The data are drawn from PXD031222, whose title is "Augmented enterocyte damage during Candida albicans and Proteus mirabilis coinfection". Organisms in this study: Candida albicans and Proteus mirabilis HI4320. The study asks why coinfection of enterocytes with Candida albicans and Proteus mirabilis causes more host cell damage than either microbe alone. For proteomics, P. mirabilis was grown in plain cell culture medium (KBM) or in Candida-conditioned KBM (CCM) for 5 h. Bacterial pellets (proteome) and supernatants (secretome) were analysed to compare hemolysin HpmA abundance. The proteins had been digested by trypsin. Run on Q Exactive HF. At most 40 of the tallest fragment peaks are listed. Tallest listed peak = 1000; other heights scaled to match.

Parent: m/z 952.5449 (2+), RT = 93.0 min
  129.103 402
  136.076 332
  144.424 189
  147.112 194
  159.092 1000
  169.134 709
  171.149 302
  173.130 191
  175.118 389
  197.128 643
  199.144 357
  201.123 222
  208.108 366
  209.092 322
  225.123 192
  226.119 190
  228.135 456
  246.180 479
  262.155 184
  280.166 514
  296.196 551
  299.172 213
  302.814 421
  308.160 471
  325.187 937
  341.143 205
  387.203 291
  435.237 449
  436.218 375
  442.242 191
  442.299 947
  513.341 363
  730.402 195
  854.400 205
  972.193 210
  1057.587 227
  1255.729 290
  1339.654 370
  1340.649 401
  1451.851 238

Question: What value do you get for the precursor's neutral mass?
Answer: That works out to 1903.075 Da: (m/z − 1.00728) × 2.

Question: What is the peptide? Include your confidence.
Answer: QPVQPVVVTESVQAPVVK (near certain, 99%)

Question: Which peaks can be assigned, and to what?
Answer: y1 = 147.112 | y2 = 246.180 | y4 = 442.299 | y5 = 513.341 | y10 = 1057.587 | y12 = 1255.729 | y14 = 1451.851 | b2 = 226.119 | b3 = 325.187 | y1-H2O = 129.103 | b2-H2O = 208.108 | b2-NH3 = 209.092 | b3-NH3 = 308.160 | b4-H2O = 435.237 | b4-NH3 = 436.218 | int PVV = 296.196 | int VQA = 299.172

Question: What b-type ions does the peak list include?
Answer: b2 and b3.

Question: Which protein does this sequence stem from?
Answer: Negative modulator of initiation of replication (seqA, B4ESN7, Proteus mirabilis), residues 39 to 56.

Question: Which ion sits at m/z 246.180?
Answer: You are looking at y2 at m/z 246.180, which corresponds to the last 2 residues (VK), charge 1+.